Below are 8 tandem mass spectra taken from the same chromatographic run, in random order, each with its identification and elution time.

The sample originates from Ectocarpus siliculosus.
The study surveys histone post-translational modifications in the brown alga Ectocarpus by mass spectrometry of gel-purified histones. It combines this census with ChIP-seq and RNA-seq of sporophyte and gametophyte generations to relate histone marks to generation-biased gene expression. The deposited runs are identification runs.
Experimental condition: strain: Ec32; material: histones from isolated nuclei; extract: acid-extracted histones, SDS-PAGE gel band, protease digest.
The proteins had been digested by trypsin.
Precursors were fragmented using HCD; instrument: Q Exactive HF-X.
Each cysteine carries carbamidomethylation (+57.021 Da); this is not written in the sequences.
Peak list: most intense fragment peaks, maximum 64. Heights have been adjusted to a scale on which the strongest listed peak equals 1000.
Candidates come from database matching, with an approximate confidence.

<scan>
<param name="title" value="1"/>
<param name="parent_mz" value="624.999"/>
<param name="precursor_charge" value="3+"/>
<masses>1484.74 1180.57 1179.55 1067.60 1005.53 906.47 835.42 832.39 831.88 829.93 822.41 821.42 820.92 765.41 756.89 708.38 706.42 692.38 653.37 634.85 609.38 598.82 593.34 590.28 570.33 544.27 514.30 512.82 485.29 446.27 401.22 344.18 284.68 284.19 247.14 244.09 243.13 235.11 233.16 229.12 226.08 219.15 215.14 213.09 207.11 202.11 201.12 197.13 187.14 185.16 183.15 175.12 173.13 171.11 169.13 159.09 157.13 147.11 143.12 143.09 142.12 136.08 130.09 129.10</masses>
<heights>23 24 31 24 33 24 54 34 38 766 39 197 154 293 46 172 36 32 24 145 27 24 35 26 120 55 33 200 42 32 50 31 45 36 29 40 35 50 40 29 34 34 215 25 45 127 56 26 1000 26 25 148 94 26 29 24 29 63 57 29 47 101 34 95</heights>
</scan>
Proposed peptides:
* TIENFEDLQLRLPER: 99%
Labelled peaks: 187.14 -> a2 | 829.93 -> y13²⁺ | 765.41 -> y12²⁺ | 215.14 -> b2 | 512.82 -> y8²⁺ | 821.42 -> y13-NH3²⁺ | 708.38 -> y11²⁺ | 820.92 -> y13-H2O²⁺ | 175.12 -> y1 | 634.85 -> y10²⁺ | 570.33 -> y9²⁺ | 201.12 -> int DL-CO | 401.22 -> y3 | 756.89 -> y12-NH3²⁺ | 244.09 -> int EN | 243.13 -> int IE | 226.08 -> int EN-H2O | 514.30 -> y4 | 344.18 -> b3 | 229.12 -> int DL | 197.13 -> b2-H2O | 653.37 -> y5-NH3
Elution time: 70.3 minutes

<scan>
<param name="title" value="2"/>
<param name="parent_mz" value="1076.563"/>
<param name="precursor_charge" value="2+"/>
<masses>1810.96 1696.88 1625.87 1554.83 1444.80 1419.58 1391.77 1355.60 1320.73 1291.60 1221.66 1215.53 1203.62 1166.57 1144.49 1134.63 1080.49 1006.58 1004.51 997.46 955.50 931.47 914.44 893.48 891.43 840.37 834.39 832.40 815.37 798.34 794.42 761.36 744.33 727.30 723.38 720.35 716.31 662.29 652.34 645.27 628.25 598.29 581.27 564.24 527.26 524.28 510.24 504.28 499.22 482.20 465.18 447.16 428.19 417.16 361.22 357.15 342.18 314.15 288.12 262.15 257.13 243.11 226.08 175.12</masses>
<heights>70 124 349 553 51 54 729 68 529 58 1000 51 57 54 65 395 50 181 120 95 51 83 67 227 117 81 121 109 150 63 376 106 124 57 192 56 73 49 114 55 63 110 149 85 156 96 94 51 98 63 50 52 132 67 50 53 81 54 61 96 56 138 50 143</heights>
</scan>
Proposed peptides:
* VNQNAAYAVSGALVAAQYVSR: 99%
Labelled peaks: 1221.66 -> y12 | 1391.77 -> y14 | 1554.83 -> y15 | 1320.73 -> y13 | 1134.63 -> y11 | 794.42 -> y7 | 1625.87 -> y16 | 893.48 -> y8 | 723.38 -> y6 | 1006.58 -> y9 | 527.26 -> b5 | 815.37 -> b8-NH3 | 581.27 -> b6-NH3 | 175.12 -> y1 | 243.11 -> int NQ | 428.19 -> int NQNA | 744.33 -> b7-NH3 | 652.34 -> y5 | 598.29 -> b6 | 832.40 -> b8 | 761.36 -> b7 | 524.28 -> y4 | 262.15 -> y2 | 510.24 -> b5-NH3 | 931.47 -> b9 | 342.18 -> b3 | 1810.96 -> y18 | 914.44 -> b9-NH3 | 257.13 -> int NAA | 314.15 -> int QNA | 357.15 -> int NQN | 361.22 -> y3
Elution time: 77.1 minutes

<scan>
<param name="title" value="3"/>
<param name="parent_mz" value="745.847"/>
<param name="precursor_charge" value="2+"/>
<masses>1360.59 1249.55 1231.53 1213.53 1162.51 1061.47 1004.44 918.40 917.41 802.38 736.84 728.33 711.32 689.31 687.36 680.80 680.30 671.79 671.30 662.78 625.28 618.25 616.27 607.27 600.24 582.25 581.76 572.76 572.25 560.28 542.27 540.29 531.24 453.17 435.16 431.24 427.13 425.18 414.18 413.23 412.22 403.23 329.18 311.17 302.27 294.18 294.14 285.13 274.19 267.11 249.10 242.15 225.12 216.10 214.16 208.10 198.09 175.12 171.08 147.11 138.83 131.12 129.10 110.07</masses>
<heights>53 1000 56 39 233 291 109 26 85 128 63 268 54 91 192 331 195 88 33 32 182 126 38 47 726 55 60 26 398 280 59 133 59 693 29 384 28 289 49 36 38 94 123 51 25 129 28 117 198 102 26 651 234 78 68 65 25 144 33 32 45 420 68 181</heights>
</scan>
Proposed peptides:
* IQSTGSDDFHEVR: 99%
Labelled peaks: 1249.55 -> y11 | 242.15 -> b2 | 680.80 -> y12-NH3²⁺ | 1061.47 -> y9 | 225.12 -> b2-NH3 | 1162.51 -> y10 | 274.19 -> y2 | 680.30 -> y12-H2O²⁺ | 687.36 -> y5 | 625.28 -> y11²⁺ | 110.07 -> Imm-H | 175.12 -> y1 | 540.29 -> y4 | 802.38 -> y6 | 329.18 -> b3 | 285.13 -> int FH | 1004.44 -> y8 | 267.11 -> int HE | 403.23 -> y3 | 689.31 -> b7 | 917.41 -> y7 | 216.10 -> int QS | 214.16 -> a2 | 736.84 -> p-H2O²⁺ | 581.76 -> y10²⁺ | 531.24 -> y9²⁺ | 1231.53 -> y11-H2O | 1360.59 -> y12-NH3 | 311.17 -> b3-H2O | 414.18 -> int FHE | 616.27 -> y11-H2O²⁺ | 412.22 -> b4-H2O | 671.30 -> b7-H2O | 572.76 -> y10-H2O²⁺ | 249.10 -> int HE-H2O | 198.09 -> int QS-H2O
Elution time: 30.2 minutes

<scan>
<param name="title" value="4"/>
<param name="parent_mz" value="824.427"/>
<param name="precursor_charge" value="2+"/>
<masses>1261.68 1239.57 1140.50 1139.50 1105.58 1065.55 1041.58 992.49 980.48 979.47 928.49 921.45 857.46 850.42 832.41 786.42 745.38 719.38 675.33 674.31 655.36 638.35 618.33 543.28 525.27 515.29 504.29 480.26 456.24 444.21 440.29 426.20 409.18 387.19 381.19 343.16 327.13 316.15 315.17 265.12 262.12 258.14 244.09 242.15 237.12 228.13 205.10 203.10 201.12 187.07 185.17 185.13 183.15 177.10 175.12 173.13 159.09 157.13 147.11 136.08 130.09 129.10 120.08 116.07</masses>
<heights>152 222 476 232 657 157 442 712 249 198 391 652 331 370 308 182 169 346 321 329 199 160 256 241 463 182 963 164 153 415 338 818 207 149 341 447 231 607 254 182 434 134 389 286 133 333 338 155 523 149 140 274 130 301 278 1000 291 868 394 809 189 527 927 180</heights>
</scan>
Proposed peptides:
* TVDAGVLAAMTNPM(+15.99)LK: 99%
Labelled peaks: 173.13 -> a2 | 504.29 -> y4 | 157.13 -> int LA-CO | 426.20 -> b5-H2O | 992.49 -> y9 | 1105.58 -> y10 | 921.45 -> y8 | 316.15 -> b3 | 129.10 -> y1-H2O | 201.12 -> b2 | 525.27 -> b6-H2O | 343.16 -> int VDAG | 1041.58 -> y10-CH4SO | 444.21 -> b5 | 147.11 -> y1 | 928.49 -> y9-CH4SO | 244.09 -> int DAG | 850.42 -> y7 | 719.38 -> y6 | 440.29 -> y4-CH4SO | 228.13 -> int AGV | 857.46 -> y8-CH4SO | 832.41 -> y7-H2O | 185.13 -> int LA | 618.33 -> y5 | 543.28 -> b6 | 130.09 -> y1-NH3 | 786.42 -> y7-CH4SO | 515.29 -> a6 | 638.35 -> b7-H2O | 387.19 -> b4 | 187.07 -> int DA
Probably mixed in: GFGFVCFSAPEEATK (2+), giving 205.10 -> b2 | 262.12 -> b3 | 409.18 -> b4 | 745.38 -> y7 | 979.47 -> y9 | 1139.50 -> y10
Elution time: 74.0 minutes

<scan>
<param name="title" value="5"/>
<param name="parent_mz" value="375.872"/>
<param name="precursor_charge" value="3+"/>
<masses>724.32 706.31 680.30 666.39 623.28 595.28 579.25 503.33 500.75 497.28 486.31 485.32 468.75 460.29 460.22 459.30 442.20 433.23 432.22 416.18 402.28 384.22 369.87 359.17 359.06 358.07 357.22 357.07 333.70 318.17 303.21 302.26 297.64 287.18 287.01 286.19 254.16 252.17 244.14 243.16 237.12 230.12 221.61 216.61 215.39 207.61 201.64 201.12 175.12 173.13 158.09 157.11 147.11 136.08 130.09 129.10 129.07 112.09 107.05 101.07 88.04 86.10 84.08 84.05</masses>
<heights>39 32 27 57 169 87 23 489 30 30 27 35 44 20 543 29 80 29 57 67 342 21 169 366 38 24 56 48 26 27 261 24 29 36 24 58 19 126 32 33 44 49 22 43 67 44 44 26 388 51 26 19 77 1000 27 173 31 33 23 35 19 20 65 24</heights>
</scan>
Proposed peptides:
* RSDTYTVKR: 99%
Labelled peaks: 136.08 -> Imm-Y | 460.22 -> b4 | 503.33 -> y4 | 175.12 -> y1 | 359.17 -> b3 | 402.28 -> y3 | 303.21 -> y2 | 623.28 -> b5 | 369.87 -> p-H2O³⁺ | 252.17 -> y4²⁺ | 595.28 -> a5 | 442.20 -> b4-H2O | 84.08 -> Imm-K-NH3 | 286.19 -> y2-NH3 | 432.22 -> a4 | 666.39 -> y5 | 173.13 -> int TV-CO | 201.64 -> y3²⁺ | 724.32 -> b6 | 485.32 -> y4-H2O | 243.16 -> y4-H2O²⁺ | 112.09 -> Imm-R-NH3 | 706.31 -> b6-H2O | 244.14 -> b2 | 433.23 -> y7-NH3²⁺ | 201.12 -> int TV | 158.09 -> y1-NH3 | 333.70 -> y5²⁺ | 221.61 -> b4-H2O²⁺ | 384.22 -> y6²⁺ | 157.11 -> y1-H2O | 88.04 -> Imm-D
Elution time: 18.5 minutes

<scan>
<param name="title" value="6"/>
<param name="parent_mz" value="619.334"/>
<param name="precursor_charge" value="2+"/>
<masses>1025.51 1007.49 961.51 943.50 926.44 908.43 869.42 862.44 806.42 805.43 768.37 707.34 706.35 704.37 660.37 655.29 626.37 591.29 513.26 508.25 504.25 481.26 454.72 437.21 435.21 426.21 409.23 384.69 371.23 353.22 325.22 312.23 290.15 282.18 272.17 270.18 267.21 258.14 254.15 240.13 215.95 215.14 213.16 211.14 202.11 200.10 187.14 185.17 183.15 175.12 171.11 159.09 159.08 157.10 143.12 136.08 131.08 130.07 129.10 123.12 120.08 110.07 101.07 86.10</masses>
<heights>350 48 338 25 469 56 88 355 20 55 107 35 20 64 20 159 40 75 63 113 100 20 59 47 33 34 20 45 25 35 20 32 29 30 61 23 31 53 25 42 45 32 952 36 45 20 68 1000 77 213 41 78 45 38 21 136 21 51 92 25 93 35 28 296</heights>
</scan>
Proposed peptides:
* VLVGTLM(+15.99)AFDR: 99%
Labelled peaks: 185.17 -> a2 | 213.16 -> b2 | 926.44 -> y8 | 862.44 -> y8-CH4SO | 1025.51 -> y9 | 961.51 -> y9-CH4SO | 86.10 -> Imm-L/I | 175.12 -> y1 | 655.29 -> y5 | 508.25 -> y4 | 768.37 -> y6 | 504.25 -> y9-H2O²⁺ | 120.08 -> Imm-F | 129.10 -> int VG-CO | 869.42 -> y7 | 591.29 -> y5-CH4SO | 187.14 -> int TL-CO | 704.37 -> y6-CH4SO | 513.26 -> y9²⁺ | 454.72 -> y8-H2O²⁺ | 908.43 -> y8-H2O | 258.14 -> int VGT | 1007.49 -> y9-H2O | 437.21 -> y3 | 159.08 -> int GT | 384.69 -> y6²⁺ | 240.13 -> int VGT-H2O | 157.10 -> int VG | 426.21 -> y7-H2O²⁺ | 435.21 -> y7²⁺ | 312.23 -> b3 | 215.14 -> int TL | 290.15 -> y2 | 371.23 -> int LVGT | 270.18 -> int LVG | 131.08 -> int GT-CO | 481.26 -> y9-CH4SO²⁺
Elution time: 65.0 minutes

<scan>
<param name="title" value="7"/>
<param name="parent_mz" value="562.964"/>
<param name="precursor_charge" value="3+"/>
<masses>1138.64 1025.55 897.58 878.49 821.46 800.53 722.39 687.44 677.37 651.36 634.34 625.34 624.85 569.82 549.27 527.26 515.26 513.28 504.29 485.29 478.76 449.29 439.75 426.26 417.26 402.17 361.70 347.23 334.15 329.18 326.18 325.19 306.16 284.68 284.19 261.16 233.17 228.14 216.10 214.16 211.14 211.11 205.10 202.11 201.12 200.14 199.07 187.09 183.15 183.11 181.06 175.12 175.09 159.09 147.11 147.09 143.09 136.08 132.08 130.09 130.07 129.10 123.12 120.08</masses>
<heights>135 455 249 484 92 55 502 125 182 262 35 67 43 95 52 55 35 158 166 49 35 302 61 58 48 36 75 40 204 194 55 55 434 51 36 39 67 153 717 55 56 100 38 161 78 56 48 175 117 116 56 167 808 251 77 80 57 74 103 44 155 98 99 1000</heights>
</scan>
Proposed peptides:
* FWSQIFGVAFSNKR: 99%
Labelled peaks: 120.08 -> Imm-F | 216.10 -> int SQ | 722.39 -> y6 | 878.49 -> y8 | 1025.55 -> y9 | 306.16 -> a2 | 651.36 -> y5 | 159.09 -> Imm-W | 334.15 -> b2 | 329.18 -> int SQI | 677.37 -> y12²⁺ | 175.12 -> y1 | 504.29 -> y4 | 513.28 -> y9²⁺ | 1138.64 -> y10 | 569.82 -> y10²⁺ | 821.46 -> y7 | 361.70 -> y6²⁺ | 625.34 -> y11-NH3²⁺ | 439.75 -> y8²⁺ | 326.18 -> y5²⁺ | 417.26 -> y3 | 624.85 -> y11-H2O²⁺ | 205.10 -> int FG | 515.26 -> int WSQI
Probably mixed in: LNPLNILTVK (2+), giving 147.11 -> y1 | 228.14 -> b2 | 325.19 -> b3 | 347.23 -> y3 | 687.44 -> y6 | 800.53 -> y7 | 897.58 -> y8
Elution time: 76.8 minutes

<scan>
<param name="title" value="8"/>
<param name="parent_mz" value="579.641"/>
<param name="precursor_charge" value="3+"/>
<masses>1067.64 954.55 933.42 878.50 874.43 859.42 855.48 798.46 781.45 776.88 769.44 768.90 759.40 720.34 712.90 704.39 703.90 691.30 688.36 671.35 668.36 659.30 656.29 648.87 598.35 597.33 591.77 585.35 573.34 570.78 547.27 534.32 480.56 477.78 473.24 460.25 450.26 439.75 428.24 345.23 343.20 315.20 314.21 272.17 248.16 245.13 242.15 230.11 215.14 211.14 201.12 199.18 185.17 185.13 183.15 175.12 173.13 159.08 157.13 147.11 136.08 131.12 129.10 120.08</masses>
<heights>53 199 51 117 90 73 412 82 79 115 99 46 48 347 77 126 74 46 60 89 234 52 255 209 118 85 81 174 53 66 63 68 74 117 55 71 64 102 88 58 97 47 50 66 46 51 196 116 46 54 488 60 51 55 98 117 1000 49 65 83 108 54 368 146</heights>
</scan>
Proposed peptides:
* SLTNKEGEPLAFTTTK: 99%
Labelled peaks: 173.13 -> a2 | 201.12 -> b2 | 129.10 -> y1-H2O | 668.36 -> y6 | 120.08 -> Imm-F | 878.50 -> y8 | 439.75 -> y8²⁺ | 597.33 -> y5 | 147.11 -> y1 | 781.45 -> y7 | 859.42 -> b8 | 450.26 -> y4 | 473.24 -> int TNKE | 248.16 -> y2 | 768.90 -> y14²⁺
Probably mixed in: TVIQTGAIVGGGVGGAKPR (3+), giving 175.12 -> y1 | 272.17 -> y2 | 314.21 -> b3 | 585.35 -> y6 | 798.46 -> y9 | 855.48 -> y10 | 954.55 -> y11 | 1067.64 -> y12
Elution time: 44.8 minutes